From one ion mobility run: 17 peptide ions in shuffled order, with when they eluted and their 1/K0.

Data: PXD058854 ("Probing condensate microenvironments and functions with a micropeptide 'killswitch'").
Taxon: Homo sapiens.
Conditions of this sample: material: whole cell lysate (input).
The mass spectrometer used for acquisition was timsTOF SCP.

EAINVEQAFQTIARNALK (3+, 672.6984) RT 57.7 min; 1/K0 = 0.922
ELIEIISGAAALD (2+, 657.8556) RT 54.8 min; 1/K0 = 0.941
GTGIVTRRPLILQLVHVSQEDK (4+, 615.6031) RT 40.5 min; 1/K0 = 0.906
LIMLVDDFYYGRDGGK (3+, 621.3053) RT 47.2 min; 1/K0 = 0.861
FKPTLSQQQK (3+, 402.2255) RT 15.3 min; 1/K0 = 0.720
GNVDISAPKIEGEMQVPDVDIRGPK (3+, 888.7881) RT 40.9 min; 1/K0 = 1.113
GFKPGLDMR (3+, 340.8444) RT 23.9 min; 1/K0 = 0.692
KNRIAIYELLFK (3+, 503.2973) RT 44.5 min; 1/K0 = 0.760
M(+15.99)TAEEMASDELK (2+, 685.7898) RT 29.8 min; 1/K0 = 0.962
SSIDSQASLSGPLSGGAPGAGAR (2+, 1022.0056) RT 32.0 min; 1/K0 = 1.163
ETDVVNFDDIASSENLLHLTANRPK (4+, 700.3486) RT 48.7 min; 1/K0 = 0.903
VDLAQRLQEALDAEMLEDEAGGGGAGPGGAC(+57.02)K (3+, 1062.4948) RT 54.7 min; 1/K0 = 1.057
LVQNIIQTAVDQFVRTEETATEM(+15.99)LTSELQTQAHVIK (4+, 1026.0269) RT 64.3 min; 1/K0 = 1.204
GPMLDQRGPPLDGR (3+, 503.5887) RT 25.0 min; 1/K0 = 0.771
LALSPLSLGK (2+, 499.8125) RT 41.2 min; 1/K0 = 0.832
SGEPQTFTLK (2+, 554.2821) RT 25.7 min; 1/K0 = 0.850
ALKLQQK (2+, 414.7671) RT 17.1 min; 1/K0 = 0.779